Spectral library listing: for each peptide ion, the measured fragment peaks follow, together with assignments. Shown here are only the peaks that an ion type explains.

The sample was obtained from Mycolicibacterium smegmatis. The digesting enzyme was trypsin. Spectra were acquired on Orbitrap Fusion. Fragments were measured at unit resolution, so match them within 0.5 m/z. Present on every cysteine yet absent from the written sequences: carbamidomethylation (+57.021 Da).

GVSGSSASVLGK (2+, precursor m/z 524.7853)
129.16,100 [a2]; 147.12,8 [y1];
157.07,31 [b2]; 186.16,4 [y2-H2O];
204.19,18 [y2]; 244.12,15 [b3];
283.21,4 [b4-H2O]; 301.22,4 [b4];
317.19,20 [y3]; 416.21,5 [y4];
503.27,13 [y5]; 515.84,10 [precursor-H2O²⁺];
574.32,13 [y6]; 661.47,16 [y7];
748.47,9 [y8]; 805.47,12 [y9];
806.56,4 [y9 isotope]; 892.54,34 [y10];
893.46,9 [y10 isotope]
P(correct): 0.99

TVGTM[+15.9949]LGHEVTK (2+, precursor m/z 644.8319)
129.14,11 [y1-H2O]; 147.14,11 [y1];
173.14,100 [a2]; 201.18,22 [b2];
248.21,19 [y2]; 258.13,6 [b3];
341.16,3 [b4-H2O]; 347.26,6 [y3];
476.28,7 [y4]; 516.37,6 [y9²⁺];
536.04,15 [y10-H2O²⁺]; 544.90,17 [y10²⁺];
670.38,21 [y6]; 671.41,5 [y6 isotope];
783.51,15 [y7]; 784.41,6 [y7 isotope];
813.45,3 [b8]; 924.48,3 [b9-H2O];
930.55,8 [y8]; 942.49,5 [b9];
1024.56,26 [b10-NH3]; 1025.60,9 [b10-NH3 isotope];
1041.52,3 [b10]; 1070.52,6 [y10-H2O];
1088.62,23 [y10]; 1089.56,9 [y10 isotope]
P(correct): 0.99